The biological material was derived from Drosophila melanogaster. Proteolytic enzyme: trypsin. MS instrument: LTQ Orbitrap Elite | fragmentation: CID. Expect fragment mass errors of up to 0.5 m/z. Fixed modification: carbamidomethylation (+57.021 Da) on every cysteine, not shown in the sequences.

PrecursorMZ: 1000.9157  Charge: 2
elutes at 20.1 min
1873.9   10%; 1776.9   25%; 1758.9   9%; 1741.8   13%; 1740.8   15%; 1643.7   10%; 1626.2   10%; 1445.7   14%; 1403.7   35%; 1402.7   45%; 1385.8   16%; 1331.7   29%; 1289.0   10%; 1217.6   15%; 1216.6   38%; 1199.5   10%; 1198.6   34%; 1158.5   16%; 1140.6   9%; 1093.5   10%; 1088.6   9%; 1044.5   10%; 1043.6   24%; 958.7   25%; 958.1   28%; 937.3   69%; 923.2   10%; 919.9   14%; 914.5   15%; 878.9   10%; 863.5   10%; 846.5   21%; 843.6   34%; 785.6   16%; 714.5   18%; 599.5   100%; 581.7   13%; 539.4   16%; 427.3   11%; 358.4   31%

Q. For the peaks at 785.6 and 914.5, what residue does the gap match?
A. The gap amounts to 128.9; the matching residue is glutamate (E) at residue mass 129.0.

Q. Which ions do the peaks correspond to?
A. {"358.4": "y3", "599.5": "y6", "714.5": "y7", "843.6": "y8", "958.7": "y9", "1216.6": "y11", "1331.7": "y12", "1445.7": "y13", "937.3": "y17++", "785.6": "b7", "914.5": "b8", "1043.6": "b9", "1158.5": "b10", "1402.7": "b12", "1643.7": "b15", "1740.8": "b16", "427.3": "y4-H2O", "1198.6": "y11-H2O", "1758.9": "y16-NH3", "539.4": "b5-NH3", "1140.6": "b10-H2O", "1044.5": "b9 M+1", "1199.5": "y11-H2O M+1", "1217.6": "y11 M+1", "1403.7": "b12 M+1", "1741.8": "b16 M+1"}

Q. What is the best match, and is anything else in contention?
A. KPSENNDEEDEDGPSPNK
Certainty: very strong

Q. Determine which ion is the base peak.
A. At m/z 599.5 the ion is y6, which denotes the last 6 residues (GPSPNK), charge 1+.